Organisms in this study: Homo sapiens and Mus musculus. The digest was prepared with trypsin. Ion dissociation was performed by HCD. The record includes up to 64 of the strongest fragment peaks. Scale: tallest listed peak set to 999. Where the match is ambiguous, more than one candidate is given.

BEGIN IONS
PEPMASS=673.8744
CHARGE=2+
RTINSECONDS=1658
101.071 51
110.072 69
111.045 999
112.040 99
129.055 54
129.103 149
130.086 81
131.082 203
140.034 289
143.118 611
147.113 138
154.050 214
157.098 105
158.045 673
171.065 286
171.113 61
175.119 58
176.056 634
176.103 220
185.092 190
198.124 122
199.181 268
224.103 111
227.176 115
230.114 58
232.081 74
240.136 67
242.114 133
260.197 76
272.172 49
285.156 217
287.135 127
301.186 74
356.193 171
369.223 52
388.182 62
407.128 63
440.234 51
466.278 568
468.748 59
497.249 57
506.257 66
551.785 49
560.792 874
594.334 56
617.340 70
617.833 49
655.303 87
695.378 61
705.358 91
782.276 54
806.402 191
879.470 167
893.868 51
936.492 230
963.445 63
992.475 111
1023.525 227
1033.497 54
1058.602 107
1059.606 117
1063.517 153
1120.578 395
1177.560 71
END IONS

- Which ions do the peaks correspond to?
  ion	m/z
Q immonium	101.071
y1	175.119
a2	199.181
int. PSG-H2O	224.103
b2	227.176
int. PSG	242.114
y2	272.172
y3	369.223
y8 2+	440.234
y4	466.278
y9 2+	468.748
y11-H2O 2+	551.785
y11 2+	560.792
y5	594.334
y12 2+	617.340
y6	695.378
y8	879.470
y9	936.492
y10	1023.525
y11	1120.578

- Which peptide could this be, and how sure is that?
  * ILPSGPSTQPPPR (confidence 0.99)

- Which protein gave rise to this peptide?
  Gag-Pol polyprotein (A0A240FAT1, Mus musculus), residues 113 to 125 (not unique: other genes encoding it, 10).